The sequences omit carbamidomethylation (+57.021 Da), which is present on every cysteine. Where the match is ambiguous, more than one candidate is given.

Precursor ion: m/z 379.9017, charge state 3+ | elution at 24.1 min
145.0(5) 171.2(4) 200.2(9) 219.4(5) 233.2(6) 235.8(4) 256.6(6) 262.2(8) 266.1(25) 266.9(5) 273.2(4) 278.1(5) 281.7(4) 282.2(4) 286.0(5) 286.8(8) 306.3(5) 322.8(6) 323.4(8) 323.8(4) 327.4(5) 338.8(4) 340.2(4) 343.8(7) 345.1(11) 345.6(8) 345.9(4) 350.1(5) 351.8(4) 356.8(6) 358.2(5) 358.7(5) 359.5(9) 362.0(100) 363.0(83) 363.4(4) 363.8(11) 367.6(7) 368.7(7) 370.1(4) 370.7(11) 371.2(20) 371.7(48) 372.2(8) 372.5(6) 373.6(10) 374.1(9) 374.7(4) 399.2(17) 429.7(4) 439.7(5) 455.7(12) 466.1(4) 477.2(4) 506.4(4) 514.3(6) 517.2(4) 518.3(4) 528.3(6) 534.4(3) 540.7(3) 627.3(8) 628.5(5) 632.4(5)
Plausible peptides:
* RELKIVSHR, fair, 70%
Measured neutral mass: 1136.683 Da
Assignments:
b3++ or y3++ 200.2
y6++ or b6++ 370.7
a3 371.2
p-H2O+++ 374.1
y3 or b3 399.2

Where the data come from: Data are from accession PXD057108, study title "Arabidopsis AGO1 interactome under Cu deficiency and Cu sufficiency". Derived from Arabidopsis thaliana. The sample: strain: Col-0; material: seedlings; time: 12 days growth; extract: Strep-Tactin affinity purification of TST-AGO1 complexes. Digest: trypsin. The mass spectrometer used was Orbitrap Fusion, with CID as the fragmentation method. The fragment scans are low resolution (about ±0.5 m/z).